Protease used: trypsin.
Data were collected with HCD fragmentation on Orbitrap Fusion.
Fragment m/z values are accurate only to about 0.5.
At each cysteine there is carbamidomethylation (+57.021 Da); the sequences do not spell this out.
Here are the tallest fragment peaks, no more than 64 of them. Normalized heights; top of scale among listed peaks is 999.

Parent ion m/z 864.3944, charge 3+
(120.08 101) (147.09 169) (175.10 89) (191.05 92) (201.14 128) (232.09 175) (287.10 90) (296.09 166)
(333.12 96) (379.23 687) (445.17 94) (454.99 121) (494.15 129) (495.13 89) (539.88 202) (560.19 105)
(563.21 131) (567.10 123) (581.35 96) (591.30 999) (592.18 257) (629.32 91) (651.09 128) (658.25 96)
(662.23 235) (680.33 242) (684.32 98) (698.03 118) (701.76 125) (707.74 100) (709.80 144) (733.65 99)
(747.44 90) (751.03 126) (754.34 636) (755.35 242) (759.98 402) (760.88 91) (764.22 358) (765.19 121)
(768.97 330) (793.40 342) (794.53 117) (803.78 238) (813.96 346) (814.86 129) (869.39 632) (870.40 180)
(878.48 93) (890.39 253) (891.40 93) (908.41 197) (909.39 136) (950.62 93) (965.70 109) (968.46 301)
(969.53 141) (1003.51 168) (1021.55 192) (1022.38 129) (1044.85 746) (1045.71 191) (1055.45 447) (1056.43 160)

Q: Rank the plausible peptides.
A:
* EQGHEVLDLGTDGNASVDYPDFGR [99%]

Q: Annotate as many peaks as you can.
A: y(1) at 175.10, y(2) at 232.09, y(3) at 379.23, y(4) at 494.15, y(5) at 591.30, y(6) at 754.34, y(7) at 869.39, y(8) at 968.46, y(9) at 1055.45, b(6) at 680.33, b(7) at 793.40, b(8) at 908.41, b(8)^2+ at 454.99, b(9) at 1021.55, b(10)^2+ at 539.88, b(14)^2+ at 733.65, b(15)^2+ at 768.97, b(5)-18 at 563.21, b(8)-18 at 890.39, b(9)-18 at 1003.51, a(3) at 287.10, b(5) or b(11)-18^2+ at 581.35, y(21)^3+ or b(15)-18^2+ at 759.98, imm F at 120.08, y(5) 13C at 592.18, y(6) 13C at 755.35, b(7) 13C at 794.53, y(7) 13C at 870.40, b(8) 13C at 909.39, y(8) 13C at 969.53, b(9) 13C at 1022.38, y(9) 13C at 1056.43

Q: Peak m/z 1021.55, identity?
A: The peak at m/z 1021.55 comes from b(9), that is, the first 9 residues (EQGHEVLDL), charge 1+.

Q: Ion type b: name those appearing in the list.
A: b6, b7, b8, b9, b10, b14 and b15.

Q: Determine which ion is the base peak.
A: m/z 591.30 is due to y(5), that is, the last 5 residues (PDFGR), charge 1+.